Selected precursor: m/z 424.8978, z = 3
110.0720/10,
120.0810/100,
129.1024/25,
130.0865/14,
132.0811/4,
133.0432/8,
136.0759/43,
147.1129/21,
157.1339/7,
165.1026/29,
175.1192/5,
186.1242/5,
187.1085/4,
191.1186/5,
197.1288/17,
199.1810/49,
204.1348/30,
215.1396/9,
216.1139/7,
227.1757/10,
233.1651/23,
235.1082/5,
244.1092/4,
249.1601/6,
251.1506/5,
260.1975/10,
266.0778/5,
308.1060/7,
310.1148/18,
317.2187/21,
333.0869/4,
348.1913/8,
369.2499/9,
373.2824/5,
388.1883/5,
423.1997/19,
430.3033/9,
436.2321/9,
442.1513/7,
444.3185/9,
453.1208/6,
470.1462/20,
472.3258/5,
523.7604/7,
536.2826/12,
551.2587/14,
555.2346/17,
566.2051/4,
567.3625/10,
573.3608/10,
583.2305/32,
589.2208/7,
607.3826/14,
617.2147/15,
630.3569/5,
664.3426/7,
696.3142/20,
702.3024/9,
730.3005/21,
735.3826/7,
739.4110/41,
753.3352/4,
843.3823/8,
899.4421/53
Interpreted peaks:
- y1 +K, 147.1129
- y2 +G, 204.1348
- y3 +L, 317.2187
- y4 +I, 430.3033
- y5 +H, 567.3625
- y7 +GD, 739.4110
- y8 +C(cam), 899.4421
- y9^2 +F, 523.7604
- b2 +IL, 227.1757
- b7, 843.3823
- y1-H2O, 129.1024
- y1-NH3, 130.0865
- y2-H2O, 186.1242
- y2-NH3, 187.1085
- a2, 199.1810
- int HI, 251.1506
- int FC(cam), 308.1060
- int GDH, 310.1148
- int C(cam)GD, 333.0869
- int GDHI, 423.1997
- int C(cam)GDH, 470.1462
- imm H, 110.0720
- imm F, 120.0810
- imm C(cam), 133.0432
Putative peptide: ILFC(cam)GDHILGK
Confidence: firm, 99%
Not ruled out: none
Molecular formula: C58H93N15O15S
Bond coverage: 8 of 10
Protein match: MBL fold metallo-hydrolase (FUT82_04235, A0A0B7GTR1)
Residues: 184-194
Order taken from the database: G5-D6

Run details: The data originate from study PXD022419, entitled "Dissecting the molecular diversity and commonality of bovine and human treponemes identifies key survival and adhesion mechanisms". Recorded for this sample: organism: Treponema phagedenis; material: cell pellet. Digestion protease: trypsin. The mass spectrometer was Q Exactive.